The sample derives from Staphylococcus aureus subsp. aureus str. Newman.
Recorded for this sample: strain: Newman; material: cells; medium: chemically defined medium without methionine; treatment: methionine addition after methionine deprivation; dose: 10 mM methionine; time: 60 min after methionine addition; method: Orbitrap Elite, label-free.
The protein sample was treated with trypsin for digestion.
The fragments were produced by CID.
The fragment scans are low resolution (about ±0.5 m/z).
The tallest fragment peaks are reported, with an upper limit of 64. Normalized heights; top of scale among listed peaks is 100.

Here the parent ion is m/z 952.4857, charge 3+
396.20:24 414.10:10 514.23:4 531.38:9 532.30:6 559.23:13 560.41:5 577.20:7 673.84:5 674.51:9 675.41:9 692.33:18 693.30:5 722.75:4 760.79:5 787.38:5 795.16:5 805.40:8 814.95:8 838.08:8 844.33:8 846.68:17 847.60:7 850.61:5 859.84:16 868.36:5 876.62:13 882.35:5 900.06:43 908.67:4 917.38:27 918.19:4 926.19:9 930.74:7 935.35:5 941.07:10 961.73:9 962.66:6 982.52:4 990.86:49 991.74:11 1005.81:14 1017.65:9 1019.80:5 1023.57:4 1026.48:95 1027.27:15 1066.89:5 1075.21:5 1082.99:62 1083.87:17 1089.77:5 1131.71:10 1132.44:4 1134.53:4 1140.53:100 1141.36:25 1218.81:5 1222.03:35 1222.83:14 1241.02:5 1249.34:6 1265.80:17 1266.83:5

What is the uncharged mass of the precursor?
2854.435 Da. Working: subtract the proton mass 1.00728 from the m/z, then multiply by 3.

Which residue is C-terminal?
The residue is lysine (K).

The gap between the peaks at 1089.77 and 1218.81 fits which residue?
The interval measures 129.04 and matches glutamate (E), residue mass 129.04.

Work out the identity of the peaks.
y7 846.68; y8 961.73; y9 1089.77; y10 1218.81; y13^2+ 795.16; y14^2+ 859.84; y15^2+ 917.38; y16^2+ 990.86; y17^2+ 1026.48; y18^2+ 1082.99; y19^2+ 1140.53; y20^2+ 1222.03; y20^3+ 814.95; b4 414.10; b5 577.20; b6 692.33; b7 805.40; b8 876.62; b9 1023.57; b17^2+ 1005.81; b21^2+ 1249.34; b4-18 396.20; b5-18 559.23; b6-17 675.41; b7-18 787.38; b5-18 isotope 560.41; b6 isotope 693.30; y7 isotope 847.60; y8 isotope 962.66

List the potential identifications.
(pyro)-QTNSYDLAFDELEKEKDFLQVIVK - confident, 99%

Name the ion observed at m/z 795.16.
The peak at m/z 795.16 comes from y13^2+, that is, the last 13 residues (LEKEKDFLQVIVK), charge 2+.

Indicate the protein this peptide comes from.
Uncharacterized protein SAV0385 (SAV0385, P60854), residues 61 to 84.

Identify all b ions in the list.
b4, b5, b6, b7, b8, b9, b17 and b21.

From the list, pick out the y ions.
y7, y8, y9, y10, y13, y14, y15, y16, y17, y18, y19 and y20.